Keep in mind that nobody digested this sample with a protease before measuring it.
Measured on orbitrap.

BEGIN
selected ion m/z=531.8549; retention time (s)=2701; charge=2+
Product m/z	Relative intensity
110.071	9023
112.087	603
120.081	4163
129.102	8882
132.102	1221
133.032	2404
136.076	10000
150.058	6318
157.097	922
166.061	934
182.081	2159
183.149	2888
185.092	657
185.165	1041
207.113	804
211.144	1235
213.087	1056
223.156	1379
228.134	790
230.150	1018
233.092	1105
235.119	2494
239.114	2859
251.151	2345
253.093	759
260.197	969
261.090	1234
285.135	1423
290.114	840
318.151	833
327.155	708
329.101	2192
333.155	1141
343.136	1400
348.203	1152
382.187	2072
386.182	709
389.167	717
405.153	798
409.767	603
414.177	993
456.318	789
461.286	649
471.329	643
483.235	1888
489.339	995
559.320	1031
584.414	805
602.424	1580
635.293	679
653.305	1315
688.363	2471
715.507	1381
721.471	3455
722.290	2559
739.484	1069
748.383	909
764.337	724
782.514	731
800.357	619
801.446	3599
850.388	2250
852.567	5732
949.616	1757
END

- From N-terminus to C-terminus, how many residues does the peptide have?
  It has 9 residues.

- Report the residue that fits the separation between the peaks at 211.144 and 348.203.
  A gap of 137.059 fits histidine (H), residue mass 137.059.

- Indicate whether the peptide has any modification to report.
  The answer is no.

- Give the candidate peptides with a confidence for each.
  LPHLLKTKL
How sure: 99%

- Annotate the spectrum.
  132.102 → y1
260.197 → y2
489.339 → y4
602.424 → y5
715.507 → y6
852.567 → y7
949.616 → y8
211.144 → b2
348.203 → b3
461.286 → b4
471.329 → y4-H2O
584.414 → y5-H2O
183.149 → a2
456.318 → internal-LLKT
110.071 → imm(H)

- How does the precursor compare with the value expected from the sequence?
  m/z calculated: 531.8553. Resulting error: -0.8 ppm.

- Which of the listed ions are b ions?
  b2, b3 and b4.